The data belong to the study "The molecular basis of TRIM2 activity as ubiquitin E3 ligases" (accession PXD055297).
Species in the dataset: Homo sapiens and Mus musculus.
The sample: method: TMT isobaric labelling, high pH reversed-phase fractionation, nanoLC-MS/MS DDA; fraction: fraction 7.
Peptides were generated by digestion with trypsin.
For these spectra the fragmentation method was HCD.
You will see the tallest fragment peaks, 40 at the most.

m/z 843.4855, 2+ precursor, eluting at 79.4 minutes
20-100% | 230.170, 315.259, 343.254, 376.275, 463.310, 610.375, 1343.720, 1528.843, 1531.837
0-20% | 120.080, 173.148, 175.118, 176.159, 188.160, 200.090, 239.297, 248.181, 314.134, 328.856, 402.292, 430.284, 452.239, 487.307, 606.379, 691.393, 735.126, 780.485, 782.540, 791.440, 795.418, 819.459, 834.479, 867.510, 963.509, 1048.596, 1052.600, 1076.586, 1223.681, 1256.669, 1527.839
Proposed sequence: [TMT6plex]-LSGFGQSGIFSK[TMT6plex]
How sure: 0.99
Not ruled out: -
Formula: C72[13C]8H126N16[15N]2O21
Monoisotopic mass: 1684.9554 Da
Precursor error: +0.6 ppm
Bond coverage: 11 of 11
From protein: Alpha-methylacyl-CoA racemase (Amacr, O09174)
Taxon: Mus musculus
Observed mass: 1684.956 Da
Ion assignments:
ion	m/z
cleaved tag	230.170
b1	343.254
y1	376.275
y3	610.375
y11	1343.720
a1	315.259
y2	463.310
b2	430.284
y6	867.510
b8	963.509
b6	819.459
y8	1052.600
b9	1076.586
y5	780.485
prec-18(2+)	834.479
b3	487.307
b5	691.393
y10	1256.669
b10	1223.681
a2	402.292
a9	1048.596
imm. F	120.080